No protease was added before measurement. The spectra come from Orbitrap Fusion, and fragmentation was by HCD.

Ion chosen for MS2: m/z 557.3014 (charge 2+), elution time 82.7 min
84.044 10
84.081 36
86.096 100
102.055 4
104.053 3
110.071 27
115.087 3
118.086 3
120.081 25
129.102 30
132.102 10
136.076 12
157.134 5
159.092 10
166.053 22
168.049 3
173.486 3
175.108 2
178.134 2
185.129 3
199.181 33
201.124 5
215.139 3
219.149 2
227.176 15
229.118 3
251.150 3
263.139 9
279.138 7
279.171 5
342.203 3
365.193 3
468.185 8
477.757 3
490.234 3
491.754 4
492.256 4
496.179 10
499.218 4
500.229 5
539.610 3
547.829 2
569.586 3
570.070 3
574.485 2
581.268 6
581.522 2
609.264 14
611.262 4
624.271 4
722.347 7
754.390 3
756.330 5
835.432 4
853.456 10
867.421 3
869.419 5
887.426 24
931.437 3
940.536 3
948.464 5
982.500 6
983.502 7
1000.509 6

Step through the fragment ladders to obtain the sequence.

The precursor appears at m/z 557.3014 with charge 2+; its neutral mass is 1112.588 Da.

The y series goes from the C-terminus, and its starting value is water plus a proton (19.018):
y1 132.102: +113.084 = L/I
y2 279.171: +147.069 = F
y 887.426: +608.255 = residues left unassigned
y 1000.509: +113.083 = L/I
Step from the final y ion to the whole peptide (MH+): 113.09 = L/I

b series, N-terminal end first, starting from the mass of a proton (1.007):
b2 227.176: +226.169 = a mass that would fit L/I + L/I
b3 342.203: +115.027 = D
b 722.347: +380.144 = residues left unassigned
b 835.432: +113.085 = L/I
b 982.500: +147.068 = F
Last b ion to whole peptide (MH+, less water): 113.08 = L/I

Result: LLD(380.144 Da)LFL, incomplete where a mass is shown. L stands for leucine or isoleucine, which have the same mass.

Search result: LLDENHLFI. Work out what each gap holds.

Gap 380.144 -> ENH (380.144)
Its calculated mass is 1112.587 Da, and the precursor gives 1112.588.

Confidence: very high, 99%
Ion assignments: {"y1+": 132.102, "y2+": 279.171, "y7+": 887.426, "y8+": 1000.509, "b2+": 227.176, "b3+": 342.203, "b6+": 722.347, "b7+": 835.432, "b8+": 982.500, "b8++": 491.754, "y6-H2O+": 754.390, "y7-H2O+": 869.419, "a2+": 199.181, "LD-CO internal": 201.124, "LD internal": 229.118, "HL internal": 251.150, "NHL internal": 365.193, "DENH internal": 496.179, "E-H2O immonium": 84.044, "L/I immonium": 86.096, "E immonium": 102.055, "H immonium": 110.071, "F immonium": 120.081, "b8++ M+1": 492.256, "b8+ M+1": 983.502}